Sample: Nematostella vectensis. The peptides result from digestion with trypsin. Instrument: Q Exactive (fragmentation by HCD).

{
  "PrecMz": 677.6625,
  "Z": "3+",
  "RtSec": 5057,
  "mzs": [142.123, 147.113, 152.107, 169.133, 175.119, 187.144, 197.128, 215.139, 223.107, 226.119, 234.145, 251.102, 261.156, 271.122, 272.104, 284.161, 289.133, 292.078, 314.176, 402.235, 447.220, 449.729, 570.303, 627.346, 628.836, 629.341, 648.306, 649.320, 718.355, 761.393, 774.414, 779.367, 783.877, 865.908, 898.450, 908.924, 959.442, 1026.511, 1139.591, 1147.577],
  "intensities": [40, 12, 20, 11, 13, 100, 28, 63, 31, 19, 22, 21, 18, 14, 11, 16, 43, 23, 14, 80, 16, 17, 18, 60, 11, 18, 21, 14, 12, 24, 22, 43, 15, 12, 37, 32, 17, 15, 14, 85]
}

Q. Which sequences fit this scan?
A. LTSYMC[Carbamidomethyl]KPFEFPQPASK
Estimated confidence: 0.99

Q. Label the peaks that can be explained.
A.
187.14  a2
1147.58  y10
402.24  y4
215.14  b2
627.35  y6
289.13  int C[Carbamidomethyl]K
908.92  y15++
223.11  int SY-CO
197.13  b2-H2O
292.08  int MC[Carbamidomethyl]
234.15  y2
774.41  y7
251.10  int SY
226.12  int PQ
959.44  y16++
447.22  b4-H2O
284.16  b3-H2O
783.88  y13++
314.18  y6++
147.11  y1
718.36  y12++

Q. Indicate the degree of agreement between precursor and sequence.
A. The theoretical value, m/z 677.6620, yields a relative error of +0.7 ppm.

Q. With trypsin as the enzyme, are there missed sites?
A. No.

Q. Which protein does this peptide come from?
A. DOMON domain-containing protein (NEMVEDRAFT_v1g93717, A7RU62), residues 176 to 192.

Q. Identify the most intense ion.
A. The ion at m/z 187.144 is a2, corresponding to the first 2 residues (LT), charge 1+, minus CO.